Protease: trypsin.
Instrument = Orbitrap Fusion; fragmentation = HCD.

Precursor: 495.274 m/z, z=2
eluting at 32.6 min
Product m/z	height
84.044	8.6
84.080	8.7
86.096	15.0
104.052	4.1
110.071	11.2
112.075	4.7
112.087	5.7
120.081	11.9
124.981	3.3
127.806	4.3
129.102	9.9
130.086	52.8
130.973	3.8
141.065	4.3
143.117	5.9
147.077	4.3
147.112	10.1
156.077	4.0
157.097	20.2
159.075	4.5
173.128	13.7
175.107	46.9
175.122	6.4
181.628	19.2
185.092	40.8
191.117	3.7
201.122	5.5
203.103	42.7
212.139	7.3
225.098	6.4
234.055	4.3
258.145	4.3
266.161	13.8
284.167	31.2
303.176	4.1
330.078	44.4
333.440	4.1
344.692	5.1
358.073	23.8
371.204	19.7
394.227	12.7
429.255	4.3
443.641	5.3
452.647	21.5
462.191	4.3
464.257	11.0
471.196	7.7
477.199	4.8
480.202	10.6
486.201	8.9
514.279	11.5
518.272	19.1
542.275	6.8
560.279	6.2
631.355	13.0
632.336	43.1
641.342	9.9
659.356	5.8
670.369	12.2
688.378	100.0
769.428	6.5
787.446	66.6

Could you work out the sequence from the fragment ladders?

From precursor m/z 495.274 and charge 2+, the neutral mass comes to 988.533 Da.

y series read C-terminus first; origin at water plus a proton (19.018):
y1 147.112: +128.094 = K
y3 371.204: +224.092 = a gap that could be H + S
y4 518.272: +147.068 = F
y5 631.355: +113.083 = L/I
y6 688.378: +57.023 = G
y7 787.446: +99.068 = V
Delta mass, final y ion to intact peptide (MH+): 202.09 = a gap that could be A + M, or C + V, or T + T

What the steps support is <202.09>VGLF<224.092>K; they leave the rest open. L = Leu or Ile.

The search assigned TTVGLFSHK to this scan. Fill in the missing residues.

202.09 = TT (calculated 202.095)
224.092 = SH (calculated 224.091)
Calculated mass 988.534 Da; observed 988.533 Da.

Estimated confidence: firm
Fragment matches: 147.112 [y1 +K]; 371.204 [y3 +SH]; 518.272 [y4 +F]; 631.355 [y5 +L]; 688.378 [y6 +G]; 344.692 [y6(2+)]; 787.446 [y7 +V]; 394.227 [y7(2+)]; 203.103 [b2 +TT]; 129.102 [y1-18]; 130.086 [y1-17]; 266.161 [y2-18]; 670.369 [y6-18]; 769.428 [y7-18]; 185.092 [b2-18]; 175.107 [a2]; 157.097 [internal VG]; 173.128 [internal TV-28]; 201.122 [internal TV]; 225.098 [internal SH]; 258.145 [internal TVG]; 84.080 [immonium K-17]; 86.096 [immonium L/I]; 110.071 [immonium H]; 120.081 [immonium F]